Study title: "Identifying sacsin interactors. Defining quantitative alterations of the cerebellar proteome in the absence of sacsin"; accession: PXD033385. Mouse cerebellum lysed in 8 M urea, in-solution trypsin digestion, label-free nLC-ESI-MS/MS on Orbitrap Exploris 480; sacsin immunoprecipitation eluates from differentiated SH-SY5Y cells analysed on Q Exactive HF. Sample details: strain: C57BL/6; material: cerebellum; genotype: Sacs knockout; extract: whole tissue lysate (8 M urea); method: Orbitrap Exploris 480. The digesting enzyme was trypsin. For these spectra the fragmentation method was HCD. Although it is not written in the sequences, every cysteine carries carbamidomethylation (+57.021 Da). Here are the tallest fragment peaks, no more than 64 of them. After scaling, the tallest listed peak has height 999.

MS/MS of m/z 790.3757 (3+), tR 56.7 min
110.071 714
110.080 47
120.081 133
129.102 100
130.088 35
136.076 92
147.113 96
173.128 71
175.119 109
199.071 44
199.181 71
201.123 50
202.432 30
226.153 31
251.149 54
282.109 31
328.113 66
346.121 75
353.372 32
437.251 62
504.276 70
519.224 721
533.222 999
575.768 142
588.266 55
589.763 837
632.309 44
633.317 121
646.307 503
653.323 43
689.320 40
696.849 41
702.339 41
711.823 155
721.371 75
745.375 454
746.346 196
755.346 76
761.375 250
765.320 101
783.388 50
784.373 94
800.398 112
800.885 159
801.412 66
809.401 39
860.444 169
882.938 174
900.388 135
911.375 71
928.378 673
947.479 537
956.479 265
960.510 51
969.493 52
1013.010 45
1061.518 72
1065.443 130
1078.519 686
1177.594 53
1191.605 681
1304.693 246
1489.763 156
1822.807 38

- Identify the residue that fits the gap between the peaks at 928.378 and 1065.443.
  The interval measures 137.065 and matches histidine (H), residue mass 137.059.

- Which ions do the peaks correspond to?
  110.071: imm(H), 136.076: imm(Y), 173.128: internal SL-CO, 175.119: y1, 201.123: internal SL, 251.149: internal HL, 504.276: y4, 533.222: b8++, 589.763: b9++, 633.317: y5, 646.307: b10++, 711.823: b11++, 721.371: y12++, 746.346: b12-H2O++, 755.346: b12++, 761.375: y6, 765.320: b6, 784.373: precursor-H2O+++, 860.444: y7, 900.388: a7, 928.378: b7, 947.479: y8, 1065.443: b8, 1078.519: y9, 1191.605: y10, 1304.693: y11

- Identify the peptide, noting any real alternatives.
  YERDSNYHLLMSVQESLER
Reliability: near certain
Close rivals: nothing close

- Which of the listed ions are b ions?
  b6, b7, b8, b9, b10, b11 and b12.

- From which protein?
  Glutamate dehydrogenase 1, mitochondrial (GLUD1, P00367, Homo sapiens), residues 458 to 476 (shared; other genes: 1).

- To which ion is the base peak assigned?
  For m/z 533.222, the assignment is b8++: the first 8 residues (YERDSNYH), charge 2+.